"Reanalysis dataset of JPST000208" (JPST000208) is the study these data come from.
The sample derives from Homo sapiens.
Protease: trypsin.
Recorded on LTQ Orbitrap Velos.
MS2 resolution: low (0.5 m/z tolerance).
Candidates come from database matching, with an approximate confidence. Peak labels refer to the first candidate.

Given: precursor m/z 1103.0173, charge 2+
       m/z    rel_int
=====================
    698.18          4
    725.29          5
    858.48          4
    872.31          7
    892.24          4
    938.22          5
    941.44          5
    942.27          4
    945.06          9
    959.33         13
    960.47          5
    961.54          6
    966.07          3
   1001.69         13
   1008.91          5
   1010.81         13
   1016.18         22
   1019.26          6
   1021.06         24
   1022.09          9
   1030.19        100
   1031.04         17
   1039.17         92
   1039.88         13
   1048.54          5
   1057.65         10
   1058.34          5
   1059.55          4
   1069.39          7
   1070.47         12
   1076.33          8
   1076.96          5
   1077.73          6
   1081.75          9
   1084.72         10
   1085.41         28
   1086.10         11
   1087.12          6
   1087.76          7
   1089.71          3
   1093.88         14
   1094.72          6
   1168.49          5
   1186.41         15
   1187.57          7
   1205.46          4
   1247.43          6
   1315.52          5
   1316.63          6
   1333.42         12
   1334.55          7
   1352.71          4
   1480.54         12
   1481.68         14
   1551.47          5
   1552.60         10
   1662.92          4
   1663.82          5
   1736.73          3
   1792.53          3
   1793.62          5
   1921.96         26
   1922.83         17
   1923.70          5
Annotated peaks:
698.18: y5
959.33: y7 +TC[Carbamidomethyl]
1186.41: y9 +VQ
1333.42: y10 +F
1480.54: y11 +F
1551.47: y12 +A
945.06: y15 2+ +SSY
1010.81: y16 2+ +M
725.29: b7
872.31: b8 +F
1019.26: b9 +F
1030.19: b17 2+
1069.39: y8-H2O
1168.49: y9-H2O
1315.52: y10-H2O
1093.88: precursor-H2O 2+
960.47: y7 isotope
1187.57: y9 isotope
1334.55: y10 isotope
Candidates:
- GKMSSYAFFVQTC[Carbamidomethyl]REEHK (confidence 95%)
Elemental formula: C96H145N27O29S2; Monoisotopic mass: 2204.0143 Da; Mass error: +2.6 ppm; Bond coverage: 9 of 17; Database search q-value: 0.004; Measured neutral mass: 2204.020 Da; Order not fixed by the main ion series: G1-K2, S4-Y6, V10-Q11, T12-C13, R14-H17